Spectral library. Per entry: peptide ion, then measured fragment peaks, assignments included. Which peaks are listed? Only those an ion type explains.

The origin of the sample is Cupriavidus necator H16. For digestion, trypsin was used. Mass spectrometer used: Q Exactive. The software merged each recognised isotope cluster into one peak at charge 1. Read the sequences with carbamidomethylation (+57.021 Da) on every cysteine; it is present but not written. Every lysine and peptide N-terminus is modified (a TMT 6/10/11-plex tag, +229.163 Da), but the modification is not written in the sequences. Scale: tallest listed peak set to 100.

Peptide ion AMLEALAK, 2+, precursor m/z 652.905
230.171/27 <whole tag>
273.214/7 <a1>
301.209/16 <b1>
314.172/1 <internal LEA>
376.278/11 <y1>
404.255/4 <a2>
432.250/15 <b2>
447.315/10 <y2>
517.339/2 <a3>
545.334/8 <b3>
560.399/7 <y3>
631.436/9 <y4>
646.382/2 <a4>
674.376/14 <b4>
717.418/1 <a5>
745.414/14 <b5>
760.478/7 <y5>
830.504/2 <a6>
858.498/10 <b6>
873.563/6 <y6>
929.535/5 <b7>
1004.604/5 <y7>
1304.805/100 <precursor>
Reliability: high, 99%

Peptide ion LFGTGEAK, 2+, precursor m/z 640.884
102.056/2 <imm. E>
120.082/6 <imm. F>
230.172/63 <whole tag>
315.261/14 <a1>
343.256/21 <b1>
376.278/15 <y1>
447.315/10 <y2>
461.254/4 <y7-17^2>
462.330/3 <a2>
490.325/7 <b2>
547.348/4 <b3>
576.356/2 <y3>
620.402/2 <a4>
633.379/6 <y4>
648.394/3 <b4>
705.417/2 <b5>
734.428/2 <y5>
791.449/10 <y6>
806.465/2 <a6>
834.459/7 <b6>
905.496/3 <b7>
938.516/16 <y7>
1280.771/100 <precursor>
Reliability: high, 99%

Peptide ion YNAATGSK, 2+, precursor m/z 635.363
136.077/1 <imm. Y>
230.172/28 <whole tag>
365.241/5 <a1>
376.278/5 <y1>
393.235/7 <b1>
463.311/2 <y2>
479.284/2 <a2>
507.279/7 <b2>
520.331/6 <y3>
550.321/3 <a3>
578.316/6 <b3>
621.381/7 <y4>
649.353/6 <b4>
692.416/6 <y5>
750.401/3 <b5>
763.454/4 <y6>
807.423/2 <b6>
877.497/7 <y7>
894.454/2 <b7>
1269.725/100 <precursor>
Reliability: high, 99%

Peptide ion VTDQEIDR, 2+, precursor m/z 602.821
101.072/7 <imm. Q>
102.056/6 <imm. E>
112.088/8 <imm. R-17>
158.093/9 <y1-17>
175.120/76 <y1>
230.172/67 <whole tag>
273.121/10 <y2-17>
290.148/4 <y2>
301.246/15 <a1>
329.240/20 <b1>
386.206/2 <y3-17>
403.233/9 <y3>
430.289/5 <b2>
474.186/3 <internal TDQE>
545.316/30 <b3>
642.324/3 <y5-18>
643.307/5 <y5-17>
660.334/24 <y5>
673.375/12 <b4>
774.423/5 <a5>
775.359/3 <y6>
802.417/23 <b5>
876.409/12 <y7>
915.500/3 <b6>
1030.527/10 <b7>
1204.641/100 <precursor>
Reliability: high, 99%

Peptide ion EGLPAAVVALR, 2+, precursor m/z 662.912
112.088/3 <imm. R-17>
158.093/6 <y1-17>
175.120/36 <y1>
230.172/24 <whole tag>
240.136/6 <internal PAA>
271.177/5 <y2-17>
288.205/4 <y2>
331.220/5 <a1>
339.204/5 <internal GLPA>
342.215/3 <y3-17>
359.215/8 <b1>
416.237/11 <b2>
501.326/13 <a3>
509.311/3 <internal PAAVVA>
529.321/15 <b3>
626.375/2 <b4>
697.410/6 <b5>
768.449/20 <b6>
796.506/19 <y8>
867.517/14 <b7>
966.610/11 <y10>
1037.622/3 <b9>
1324.821/100 <precursor>
Reliability: high, 99%